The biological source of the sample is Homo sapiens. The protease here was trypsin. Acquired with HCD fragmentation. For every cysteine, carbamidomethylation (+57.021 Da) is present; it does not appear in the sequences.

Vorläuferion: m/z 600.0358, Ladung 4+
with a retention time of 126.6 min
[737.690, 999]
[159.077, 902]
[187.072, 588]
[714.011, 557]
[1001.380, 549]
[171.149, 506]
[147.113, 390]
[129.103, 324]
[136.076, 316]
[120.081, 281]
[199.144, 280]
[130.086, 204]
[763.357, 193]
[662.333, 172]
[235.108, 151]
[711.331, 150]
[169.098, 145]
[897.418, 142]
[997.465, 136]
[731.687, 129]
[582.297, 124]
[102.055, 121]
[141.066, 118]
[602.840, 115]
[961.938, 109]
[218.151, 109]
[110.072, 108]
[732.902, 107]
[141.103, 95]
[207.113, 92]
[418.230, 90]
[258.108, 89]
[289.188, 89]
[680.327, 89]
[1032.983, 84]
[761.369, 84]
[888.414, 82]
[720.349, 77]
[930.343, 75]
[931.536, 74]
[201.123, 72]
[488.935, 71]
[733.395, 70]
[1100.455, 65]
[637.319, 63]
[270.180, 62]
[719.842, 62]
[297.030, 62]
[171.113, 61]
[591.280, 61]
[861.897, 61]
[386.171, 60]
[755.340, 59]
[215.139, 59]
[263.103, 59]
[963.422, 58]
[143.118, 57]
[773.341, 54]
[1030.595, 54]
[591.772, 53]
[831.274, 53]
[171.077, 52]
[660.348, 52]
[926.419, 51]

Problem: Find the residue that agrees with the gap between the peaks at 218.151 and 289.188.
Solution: The residue matching the gap of 71.037 is alanine (A), residue mass 71.037.

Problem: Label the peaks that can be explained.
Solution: {"147.11": "y1 +K", "218.15": "y2 +A", "289.19": "y3 +A", "418.23": "y4 +E", "662.33": "y11 2+", "719.84": "y12 2+ +D", "763.36": "y13 2+ +S", "637.32": "y16 3+ +REV", "680.33": "y17 3+ +E", "714.01": "y18 3+ +T", "737.69": "y19 3+ +A", "761.37": "y20 3+ +A", "187.07": "b2 +DA", "258.11": "b3 +A", "773.34": "b7", "129.10": "y1-H2O", "130.09": "y1-NH3", "201.12": "y2-NH3", "711.33": "y12-NH3 2+", "755.34": "b7-H2O", "159.08": "a2", "215.14": "LT internal", "102.06": "imm E", "136.08": "imm Y", "720.35": "y12 2+ isotope"}

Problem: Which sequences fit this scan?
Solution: DAATEREVSDLTRQYEDEAAK 99%

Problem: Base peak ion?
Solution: m/z 737.690: y19 3+, the last 19 residues (ATEREVSDLTRQYEDEAAK), charge 3+.